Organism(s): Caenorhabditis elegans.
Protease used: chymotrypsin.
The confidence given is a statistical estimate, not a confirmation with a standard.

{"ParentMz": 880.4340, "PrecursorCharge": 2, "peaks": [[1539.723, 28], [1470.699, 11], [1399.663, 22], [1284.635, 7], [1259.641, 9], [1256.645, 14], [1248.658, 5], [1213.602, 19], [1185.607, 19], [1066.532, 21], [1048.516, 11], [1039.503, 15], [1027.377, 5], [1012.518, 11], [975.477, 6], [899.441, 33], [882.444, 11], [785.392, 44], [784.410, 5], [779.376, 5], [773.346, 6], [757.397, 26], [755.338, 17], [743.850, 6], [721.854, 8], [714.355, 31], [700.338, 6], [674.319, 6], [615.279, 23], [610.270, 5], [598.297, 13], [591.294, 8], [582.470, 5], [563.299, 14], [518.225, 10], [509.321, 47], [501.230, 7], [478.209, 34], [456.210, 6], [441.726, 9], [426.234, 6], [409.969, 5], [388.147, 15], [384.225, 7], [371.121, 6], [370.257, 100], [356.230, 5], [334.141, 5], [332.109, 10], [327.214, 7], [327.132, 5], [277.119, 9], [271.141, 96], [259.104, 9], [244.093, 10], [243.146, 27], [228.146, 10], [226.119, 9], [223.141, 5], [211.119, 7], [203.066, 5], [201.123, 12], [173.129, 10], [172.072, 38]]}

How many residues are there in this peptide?
A total of 18 residues.

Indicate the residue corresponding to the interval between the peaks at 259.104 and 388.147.
That is a gap of 129.043, so it matches glutamate (E) (residue mass 129.043).

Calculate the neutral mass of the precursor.
1758.853 Da, obtained as 2 × (m/z − 1.00728).

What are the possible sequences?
{"SGNEIGRAPPSFADASIA": 0.99}

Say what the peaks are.
259.104 (b3); 327.214 (int(IGR)); 334.141 (int(FAD)); 371.121 (b4-NH3); 388.147 (b4); 441.726 (b9^2); 501.230 (b5); 518.225 (int(PSFAD)); 598.297 (b12-H2O^2); 615.279 (int(PPSFAD)); 700.338 (b14^2); 714.355 (b7); 757.397 (a8); 779.376 (b16^2); 785.392 (b8); 882.444 (b9); 975.477 (y10); 1048.516 (b11-H2O); 1066.532 (b11); 1185.607 (a12); 1213.602 (b12); 1256.645 (a13); 1259.641 (y13); 1284.635 (b13); 1399.663 (b14); 1470.699 (b15); 1539.723 (b16-H2O)